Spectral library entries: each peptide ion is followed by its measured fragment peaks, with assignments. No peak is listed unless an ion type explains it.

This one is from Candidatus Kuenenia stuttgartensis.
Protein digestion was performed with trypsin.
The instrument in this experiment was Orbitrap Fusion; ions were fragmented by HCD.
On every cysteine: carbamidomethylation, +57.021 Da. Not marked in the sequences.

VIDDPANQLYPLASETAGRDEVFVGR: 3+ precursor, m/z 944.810
> mz=169.098 int=6 = PA internal
> mz=175.120 int=3 = y1+
> mz=185.166 int=37 = a2+
> mz=213.161 int=17 = b2+
> mz=243.109 int=3 = NQ internal
> mz=283.141 int=8 = PAN internal
> mz=328.116 int=3 = DDP internal
> mz=328.188 int=6 = b3+
> mz=344.147 int=6 = IDD internal
> mz=399.153 int=3 = DDPA internal
> mz=411.201 int=8 = PANQ internal
> mz=443.216 int=11 = b4+
> mz=524.285 int=6 = PANQL internal
> mz=577.348 int=5 = y5+
> mz=603.819 int=3 = y11++
> mz=611.306 int=5 = b6+
> mz=706.392 int=8 = y6+
> mz=711.856 int=6 = y13++
> mz=725.349 int=3 = b7+
> mz=747.374 int=5 = y14++
> mz=836.383 int=4 = b8-NH3+
> mz=843.935 int=3 = y16-NH3++
> mz=852.443 int=100 = y16++
> mz=853.408 int=5 = b8+
> mz=924.970 int=3 = y17-H2O++
> mz=933.975 int=92 = y17++
> mz=939.139 int=3 = parent-NH3+++
> mz=939.471 int=5 = parent-NH3+++ isotope
> mz=966.493 int=3 = b9+
> mz=990.517 int=68 = y18++
> mz=1046.036 int=13 = y19-NH3++
> mz=1054.547 int=32 = y19++
> mz=1103.057 int=6 = y20-NH3++
> mz=1111.568 int=38 = y20++
> mz=1138.578 int=3 = y21-NH3++
> mz=1147.088 int=21 = y21++
> mz=1187.104 int=8 = y22-NH3++
> mz=1195.614 int=80 = y22++
> mz=1253.127 int=9 = y23++
> mz=1302.129 int=5 = y24-NH3++
> mz=1310.641 int=29 = y24++
Estimated confidence: 99%

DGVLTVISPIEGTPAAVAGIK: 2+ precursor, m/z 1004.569
> mz=240.135 int=12 = PAA internal
> mz=244.130 int=12 = a3+
> mz=272.125 int=35 = b3+
> mz=385.210 int=12 = b4+
> mz=388.257 int=15 = y4+
> mz=468.247 int=53 = b5-H2O+
> mz=486.257 int=15 = b5+
> mz=567.316 int=60 = b6-H2O+
> mz=585.327 int=13 = b6+
> mz=680.402 int=12 = b7-H2O+
> mz=726.454 int=36 = y8+
> mz=827.502 int=11 = y9+
> mz=884.524 int=19 = y10+
> mz=1013.566 int=14 = y11+
> mz=1223.704 int=100 = y13+
> mz=1310.736 int=78 = y14+
> mz=1423.822 int=47 = y15+
> mz=1522.892 int=12 = y16+
Estimated confidence: 99%

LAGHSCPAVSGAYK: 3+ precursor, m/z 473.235
> mz=129.103 int=20 = y1-H2O+
> mz=130.087 int=10 = y1-NH3+
> mz=136.077 int=30 = imm(Y)
> mz=141.103 int=7 = PA-CO internal
> mz=147.114 int=24 = y1+
> mz=157.134 int=13 = a2+
> mz=167.094 int=4 = GH-CO internal
> mz=169.098 int=11 = PA internal
> mz=185.130 int=7 = b2+
> mz=195.089 int=13 = GH internal
> mz=216.099 int=17 = SGA internal
> mz=266.126 int=11 = AGH internal
> mz=282.121 int=5 = GHS internal
> mz=292.167 int=8 = y2-H2O+
> mz=310.178 int=45 = y2+
> mz=313.641 int=7 = b6++
> mz=315.168 int=8 = AVSG internal
> mz=351.216 int=5 = a4+
> mz=353.159 int=7 = b7-H2O++
> mz=362.168 int=14 = b7++
> mz=379.163 int=8 = SGAY internal
> mz=379.211 int=6 = b4+
> mz=381.215 int=11 = y3+
> mz=396.718 int=8 = y8++
> mz=397.687 int=6 = b8++
> mz=438.237 int=29 = y4+
> mz=442.152 int=5 = GHSC internal
> mz=466.244 int=8 = b5+
> mz=525.270 int=100 = y5+
> mz=580.272 int=5 = y11-NH3++
> mz=588.780 int=7 = y11++
> mz=598.280 int=9 = a6+
> mz=608.264 int=16 = b6-H2O+
> mz=624.339 int=66 = y6+
> mz=626.275 int=62 = b6+
> mz=652.809 int=9 = y13++
> mz=695.376 int=19 = y7+
> mz=766.371 int=7 = a8+
> mz=776.355 int=6 = b8-H2O+
> mz=792.429 int=28 = y8+
> mz=794.366 int=31 = b8+
> mz=952.461 int=8 = y9+
> mz=1039.493 int=16 = y10+
Estimated confidence: 99%